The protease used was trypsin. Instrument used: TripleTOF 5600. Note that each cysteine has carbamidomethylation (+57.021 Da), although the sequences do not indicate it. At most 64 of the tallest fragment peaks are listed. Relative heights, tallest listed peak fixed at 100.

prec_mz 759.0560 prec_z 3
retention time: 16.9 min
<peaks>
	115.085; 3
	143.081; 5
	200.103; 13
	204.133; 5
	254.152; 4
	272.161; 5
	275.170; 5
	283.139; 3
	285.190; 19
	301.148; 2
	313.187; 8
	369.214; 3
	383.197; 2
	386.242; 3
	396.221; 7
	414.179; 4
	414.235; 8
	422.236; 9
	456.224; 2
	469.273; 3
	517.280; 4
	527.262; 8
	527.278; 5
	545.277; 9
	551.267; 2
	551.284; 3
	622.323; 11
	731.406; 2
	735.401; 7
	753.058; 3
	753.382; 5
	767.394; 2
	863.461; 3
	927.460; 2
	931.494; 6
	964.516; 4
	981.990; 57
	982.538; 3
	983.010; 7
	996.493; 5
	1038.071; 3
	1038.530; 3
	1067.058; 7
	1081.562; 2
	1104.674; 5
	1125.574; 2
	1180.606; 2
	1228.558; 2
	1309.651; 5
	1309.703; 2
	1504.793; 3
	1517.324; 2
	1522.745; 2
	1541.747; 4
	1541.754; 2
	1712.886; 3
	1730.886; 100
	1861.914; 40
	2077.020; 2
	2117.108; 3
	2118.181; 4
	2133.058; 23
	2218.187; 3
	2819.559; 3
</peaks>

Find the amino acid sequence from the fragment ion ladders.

Precursor m/z = 759.0560, charge = 3+, neutral mass = 2274.146 Da.

The y-ion series, read from the C-terminus, with a start of 19.018 (water plus a proton):
y2 204.133: +185.115 = perhaps G + K (order unknown)
y3 275.170: +71.037 = A
y4 422.236: +147.066 = F
y5 551.284: +129.048 = E
y6 622.323: +71.039 = A
y7 735.401: +113.078 = L/I
y8 863.461: +128.060 = Q
y9 964.516: +101.055 = T
y 1504.793: +540.277 = a gap (residues unknown)
y 1730.886: +226.093 = perhaps E + P (order unknown)
y 1861.914: +131.028 = M
y 2133.058: +271.144 = perhaps D + R (order unknown)
How far from the last y ion to MH+? 142.10 = a gap (residues unknown)

Beginning at a proton (1.007), read the b ions from the N-terminus:
b2 143.081: +142.074 = a mass that would fit A + A
b3 200.103: +57.022 = G
b4 313.187: +113.084 = L/I
b5 414.235: +101.048 = T
b6 545.277: +131.042 = M
b 927.460: +382.183 = a gap (residues unknown)
b 1125.574: +198.114 = perhaps P + T (order unknown)

The complement of y 1504.793 lies 156.09 from b 927.460: R
The complement of y 964.516 lies 186.07 from b 1125.574: W

Together the steps give [gap 142.074]GLTM[gap 226.093]R[gap 198.114]WTQLAEFA[gap 185.115], with each open stretch written as its mass. L stands for leucine or isoleucine, which have the same mass.

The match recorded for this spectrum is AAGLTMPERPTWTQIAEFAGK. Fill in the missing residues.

Gap 142.074 -> AA (142.074)
Gap 226.093 -> PE (226.095)
Gap 198.114 -> PT (198.100)
Gap 185.115 -> GK (185.116)
The peptide's calculated mass is 2274.147 Da.

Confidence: 0.99
Marked peaks:
a2	115.085
b2	143.081
b3	200.103
y2	204.133
internal GLT-H2O	254.152
internal GLT	272.161
y3	275.170
a4	285.190
b4	313.187
a5	386.242
b5-H2O	396.221
b5	414.235
y4	422.236
a6	517.280
b6-H2O	527.262
b6	545.277
y5	551.284
y6	622.323
y7	735.401
precursor-H2O^3	753.058
precursor-NH3^3	753.382
y8	863.461
b9	927.460
y9	964.516
y17^2	981.990
y18^2	1038.530
y19^2	1067.058
b11	1125.574
y13	1504.793
b14-H2O	1522.745
y15-H2O	1712.886
y15	1730.886
y16	1861.914
y19	2133.058